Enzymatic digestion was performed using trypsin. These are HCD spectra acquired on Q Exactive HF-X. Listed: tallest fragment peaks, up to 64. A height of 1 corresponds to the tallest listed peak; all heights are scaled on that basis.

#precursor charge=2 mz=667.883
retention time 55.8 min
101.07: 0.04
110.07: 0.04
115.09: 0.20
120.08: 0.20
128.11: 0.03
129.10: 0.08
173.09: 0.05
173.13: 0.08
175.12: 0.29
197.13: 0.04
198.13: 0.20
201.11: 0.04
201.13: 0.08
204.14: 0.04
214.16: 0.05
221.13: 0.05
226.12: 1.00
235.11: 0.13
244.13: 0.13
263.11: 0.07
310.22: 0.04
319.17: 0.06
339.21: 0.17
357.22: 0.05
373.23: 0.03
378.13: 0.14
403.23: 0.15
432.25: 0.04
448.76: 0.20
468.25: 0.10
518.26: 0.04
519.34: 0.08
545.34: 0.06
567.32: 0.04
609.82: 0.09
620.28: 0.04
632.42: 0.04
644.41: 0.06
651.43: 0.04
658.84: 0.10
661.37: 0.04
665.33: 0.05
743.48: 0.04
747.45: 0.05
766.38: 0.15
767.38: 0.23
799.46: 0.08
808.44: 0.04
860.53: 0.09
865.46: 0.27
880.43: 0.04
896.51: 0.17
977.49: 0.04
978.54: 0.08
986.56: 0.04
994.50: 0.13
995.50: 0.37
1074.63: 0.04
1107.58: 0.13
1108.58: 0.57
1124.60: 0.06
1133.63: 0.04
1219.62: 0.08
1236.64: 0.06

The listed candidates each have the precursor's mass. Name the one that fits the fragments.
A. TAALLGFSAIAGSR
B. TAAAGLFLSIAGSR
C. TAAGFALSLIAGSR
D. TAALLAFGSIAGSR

Option A, TAALLGFSAIAGSR.

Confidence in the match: 0.95
Ions assigned: [(120.08, "immonium F"), (173.09, "b2"), (175.12, "y1"), (226.12, "b3-H2O"), (244.13, "b3"), (339.21, "b4-H2O"), (357.22, "b4"), (661.37, "y7"), (808.44, "y8"), (865.46, "y9"), (978.54, "y10")]
Further peaks fit a co-eluting peptide: VTFDQVVLIDGK [z=2] - b2 201.13, y2 204.14, y3 319.17, y4 432.25, y5 545.34, y6 644.41, y7 743.48, y9 986.56, y10 1133.63